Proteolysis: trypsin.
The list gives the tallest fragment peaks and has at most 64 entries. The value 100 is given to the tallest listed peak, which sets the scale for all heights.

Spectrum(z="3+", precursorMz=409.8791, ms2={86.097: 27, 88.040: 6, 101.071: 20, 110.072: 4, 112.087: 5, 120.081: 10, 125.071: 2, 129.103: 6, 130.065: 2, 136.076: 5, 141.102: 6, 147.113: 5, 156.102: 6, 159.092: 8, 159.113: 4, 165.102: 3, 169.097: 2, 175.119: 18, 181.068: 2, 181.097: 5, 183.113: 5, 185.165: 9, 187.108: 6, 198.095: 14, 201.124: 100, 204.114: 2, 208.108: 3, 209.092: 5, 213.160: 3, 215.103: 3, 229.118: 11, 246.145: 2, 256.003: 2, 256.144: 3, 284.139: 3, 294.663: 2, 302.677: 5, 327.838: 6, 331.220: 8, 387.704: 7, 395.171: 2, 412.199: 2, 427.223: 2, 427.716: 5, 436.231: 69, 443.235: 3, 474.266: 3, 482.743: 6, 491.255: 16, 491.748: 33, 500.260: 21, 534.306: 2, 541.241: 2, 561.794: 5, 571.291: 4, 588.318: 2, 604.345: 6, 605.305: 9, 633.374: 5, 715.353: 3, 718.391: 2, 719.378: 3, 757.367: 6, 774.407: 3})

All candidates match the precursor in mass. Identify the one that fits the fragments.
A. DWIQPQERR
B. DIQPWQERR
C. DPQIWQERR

Candidate B. Matched b and y ions per candidate: 4 for A, 9 for B and 6 for C.

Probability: 0.99
Peak assignments: 86.10 [immonium L/I], 88.04 [a1], 101.07 [immonium Q], 112.09 [immonium R-NH3], 159.09 [immonium W], 175.12 [y1], 201.12 [a2], 229.12 [b2], 256.14 [internal PW-CO], 284.14 [internal PW], 294.66 [y4++], 331.22 [y2], 387.70 [y5++], 412.20 [internal QPW], 427.22 [y6-H2O++], 427.72 [y6-NH3++], 436.23 [y6++], 443.24 [y3-NH3], 491.26 [y7-H2O++], 491.75 [y7-NH3++], 500.26 [y7++], 541.24 [internal PWQE], 571.29 [y4-NH3], 588.32 [y4], 757.37 [y5-NH3], 774.41 [y5]